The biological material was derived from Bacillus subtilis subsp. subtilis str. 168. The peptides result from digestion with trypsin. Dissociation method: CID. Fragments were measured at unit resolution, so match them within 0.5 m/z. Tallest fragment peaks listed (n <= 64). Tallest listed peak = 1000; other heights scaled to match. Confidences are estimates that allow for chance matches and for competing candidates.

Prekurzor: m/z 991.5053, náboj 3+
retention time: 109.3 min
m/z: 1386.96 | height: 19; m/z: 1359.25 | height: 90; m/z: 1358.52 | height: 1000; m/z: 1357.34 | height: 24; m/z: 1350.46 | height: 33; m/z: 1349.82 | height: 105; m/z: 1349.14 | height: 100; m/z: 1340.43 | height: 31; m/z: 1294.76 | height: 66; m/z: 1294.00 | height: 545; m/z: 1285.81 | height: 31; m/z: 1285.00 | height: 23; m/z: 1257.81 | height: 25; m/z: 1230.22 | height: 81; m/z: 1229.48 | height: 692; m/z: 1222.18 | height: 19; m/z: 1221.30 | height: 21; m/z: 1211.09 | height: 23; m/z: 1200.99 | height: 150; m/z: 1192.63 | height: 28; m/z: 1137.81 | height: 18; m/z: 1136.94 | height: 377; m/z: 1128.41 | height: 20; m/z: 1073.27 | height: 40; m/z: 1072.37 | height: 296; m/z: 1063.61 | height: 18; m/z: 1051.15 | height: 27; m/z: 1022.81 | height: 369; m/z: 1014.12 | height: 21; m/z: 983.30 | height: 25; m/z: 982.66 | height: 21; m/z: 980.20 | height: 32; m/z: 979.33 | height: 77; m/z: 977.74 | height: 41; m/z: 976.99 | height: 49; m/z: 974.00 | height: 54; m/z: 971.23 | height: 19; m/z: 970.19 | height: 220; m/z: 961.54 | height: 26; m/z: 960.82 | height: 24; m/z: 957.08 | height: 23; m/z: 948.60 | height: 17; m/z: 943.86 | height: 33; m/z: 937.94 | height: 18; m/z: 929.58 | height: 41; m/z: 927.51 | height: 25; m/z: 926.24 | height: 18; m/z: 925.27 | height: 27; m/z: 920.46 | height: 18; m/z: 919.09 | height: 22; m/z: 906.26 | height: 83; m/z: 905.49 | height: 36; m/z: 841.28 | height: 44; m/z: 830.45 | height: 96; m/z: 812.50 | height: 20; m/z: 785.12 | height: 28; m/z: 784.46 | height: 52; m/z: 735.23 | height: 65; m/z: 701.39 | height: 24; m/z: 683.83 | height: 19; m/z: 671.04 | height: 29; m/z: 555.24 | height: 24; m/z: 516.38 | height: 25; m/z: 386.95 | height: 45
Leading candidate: [Carbamidomethyl]-SLEEGQEVSFEIVEGNRGPQASNVVKL
Conf.: moderate, 70%
Labelled peaks: y14++ 735.23 | y15++ 784.46 | y16++ 841.28 | y17++ 905.49 | y18++ 979.33 | y19++ 1022.81 | y20++ 1072.37 | y21++ 1136.94 | y23++ 1229.48 | y24++ 1294.00 | y25++ 1358.52 | b4+ 516.38 | b6+ 701.39 | b7+ 830.45 | b8+ 929.58 | b25++ 1357.34 | y18-H2O++ 970.19 | y22++ or b22++ 1200.99 | y25-H2O++ or b25-NH3++ 1349.14